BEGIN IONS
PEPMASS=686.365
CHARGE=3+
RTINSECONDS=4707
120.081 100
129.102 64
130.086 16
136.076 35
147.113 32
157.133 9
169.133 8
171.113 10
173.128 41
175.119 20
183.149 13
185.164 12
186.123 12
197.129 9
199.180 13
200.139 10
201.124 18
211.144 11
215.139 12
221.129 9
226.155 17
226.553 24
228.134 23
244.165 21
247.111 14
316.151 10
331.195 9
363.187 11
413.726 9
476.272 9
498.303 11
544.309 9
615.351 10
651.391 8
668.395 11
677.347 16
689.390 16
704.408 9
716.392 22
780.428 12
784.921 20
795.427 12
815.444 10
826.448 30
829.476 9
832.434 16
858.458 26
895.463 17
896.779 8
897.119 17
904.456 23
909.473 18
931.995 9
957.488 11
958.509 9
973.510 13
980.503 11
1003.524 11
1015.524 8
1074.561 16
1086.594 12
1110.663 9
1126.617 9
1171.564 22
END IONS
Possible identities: {"QALM[+15.9949]NAGAVVFLHLDSNIK": 0.60}
Ion assignments:
* 147.113 = y1 +K
* 689.390 = y6
* 826.448 = y7 +H
* 413.726 = y7^2+
* 1086.594 = y9 +FL
* 129.102 = y1-18
* 130.086 = y1-17
* 228.134 = GAV internal
* 316.151 = LDS internal
* 120.081 = immonium F

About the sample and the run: The specimen is from Fervidobacterium pennivorans DSM 9078. Recorded for this sample: strain: DSM 9078; genome: CP003260. Proteolysis: trypsin. Instrument = Orbitrap Exploris 480.